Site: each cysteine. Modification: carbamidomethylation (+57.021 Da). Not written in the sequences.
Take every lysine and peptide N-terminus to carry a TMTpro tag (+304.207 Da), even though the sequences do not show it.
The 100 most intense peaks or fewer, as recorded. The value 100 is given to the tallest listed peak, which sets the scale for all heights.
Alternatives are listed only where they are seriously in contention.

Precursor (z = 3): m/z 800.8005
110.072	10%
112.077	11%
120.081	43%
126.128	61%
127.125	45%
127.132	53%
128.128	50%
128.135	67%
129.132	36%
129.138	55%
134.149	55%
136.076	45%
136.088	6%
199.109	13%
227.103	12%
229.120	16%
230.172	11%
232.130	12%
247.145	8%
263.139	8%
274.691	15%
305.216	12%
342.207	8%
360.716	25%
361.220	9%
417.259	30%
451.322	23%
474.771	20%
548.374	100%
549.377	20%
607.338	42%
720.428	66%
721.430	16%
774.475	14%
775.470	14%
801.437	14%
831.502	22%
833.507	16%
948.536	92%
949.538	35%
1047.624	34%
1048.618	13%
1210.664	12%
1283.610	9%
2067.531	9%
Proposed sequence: STGGILDVYVFLGPEPK
Estimated confidence: 0.99
Modified residues: only the fixed ones; Formula: C100[13C]14H180N20[15N]4O31; Monoisotopic mass: 2399.3597 Da; Precursor mass error: +8.3 ppm; Intensity explained: 82%; Bonds covered: 9 of 16; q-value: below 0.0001; Organism: Mus musculus
Peaks accounted for:
- 451.322: y1
- 548.374: y2
- 274.691: y2^2+
- 774.475: y4
- 831.502: y5
- 607.338: b4
- 720.428: b5
- 833.507: b6
- 948.536: b7
- 1210.664: b9
- 199.109: PE-CO internal
- 227.103: PE internal
- 229.120: LD internal
- 247.145: VF internal
- 263.139: VY internal
- 120.081: imm F
- 136.076: imm Y
- 305.216: whole tag
- 126.128: tag reporter
- 127.125: tag reporter
- 127.132: tag reporter
- 128.128: tag reporter
- 128.135: tag reporter
- 129.132: tag reporter
- 129.138: tag reporter
- 134.149: tag reporter
- 549.377: y2 13C
- 721.430: b5 13C
- 949.538: b7 13C

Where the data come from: The analysed material came from Mus musculus. Conditions of this sample: material: medial prefrontal cortex. Proteins were proteolysed with trypsin. Tandem mass spectra were obtained on Orbitrap Fusion Lumos.